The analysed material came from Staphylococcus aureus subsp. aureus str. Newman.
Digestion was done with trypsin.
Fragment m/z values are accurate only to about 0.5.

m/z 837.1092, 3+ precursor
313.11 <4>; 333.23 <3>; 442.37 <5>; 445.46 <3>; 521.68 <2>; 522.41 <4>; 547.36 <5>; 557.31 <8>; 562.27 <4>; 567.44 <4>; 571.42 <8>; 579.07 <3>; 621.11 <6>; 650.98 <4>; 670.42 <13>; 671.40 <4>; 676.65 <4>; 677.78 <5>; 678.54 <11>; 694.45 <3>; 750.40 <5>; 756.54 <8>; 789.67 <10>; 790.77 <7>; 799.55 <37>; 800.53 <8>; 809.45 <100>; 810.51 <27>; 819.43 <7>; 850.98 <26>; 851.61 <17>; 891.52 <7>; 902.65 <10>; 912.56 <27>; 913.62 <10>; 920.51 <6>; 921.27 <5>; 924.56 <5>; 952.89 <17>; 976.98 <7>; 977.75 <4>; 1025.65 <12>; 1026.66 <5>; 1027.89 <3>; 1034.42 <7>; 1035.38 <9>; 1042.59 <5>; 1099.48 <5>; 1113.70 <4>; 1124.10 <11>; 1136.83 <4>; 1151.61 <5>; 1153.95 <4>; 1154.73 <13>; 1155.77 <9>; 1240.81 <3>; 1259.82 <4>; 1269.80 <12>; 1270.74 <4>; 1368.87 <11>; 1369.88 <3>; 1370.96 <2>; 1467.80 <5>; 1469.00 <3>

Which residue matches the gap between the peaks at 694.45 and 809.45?
Subtraction gives 115.00, which matches the residue mass of aspartate (D) (115.03).

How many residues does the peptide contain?
The peptide is 21 residues long.

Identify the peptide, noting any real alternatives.
IELR[Label:13C(6)15N(4)]GDDPK[Label:13C(6)15N(2)]VVDEILELDEQR[Label:13C(6)15N(4)] (99%)

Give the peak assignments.
y3 = 442.37, b4 = 522.41, y4 = 557.31, b11^2 = 621.11, y5 = 670.42, y5+i = 671.40, b12^2 = 678.54, b6 = 694.45, y19^3 = 756.54, y6 or b14^2 = 799.55, b7 = 809.45, b7+i = 810.51, y14^2 = 850.98, y7 = 912.56, y7+i = 913.62, b16^2 = 920.51, y8 = 1025.65, y8+i = 1026.66, b9 = 1042.59, y9 = 1154.73, y9+i = 1155.77, b11 = 1240.81, y10 = 1269.80, y10+i = 1270.74, y11 = 1368.87, y11+i = 1369.88, y12 = 1467.80, y12+i = 1469.00

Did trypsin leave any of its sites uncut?
Count: 0.

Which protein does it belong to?
Serine--tRNA ligase (serS, A6QD48), residues 18 to 38.

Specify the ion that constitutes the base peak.
m/z 809.45 is due to b7, that is, the first 7 residues (IELRGDD), charge 1+.

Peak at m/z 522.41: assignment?
The peak at m/z 522.41 is the ion b4, which here means the first 4 residues (IELR), charge 1+.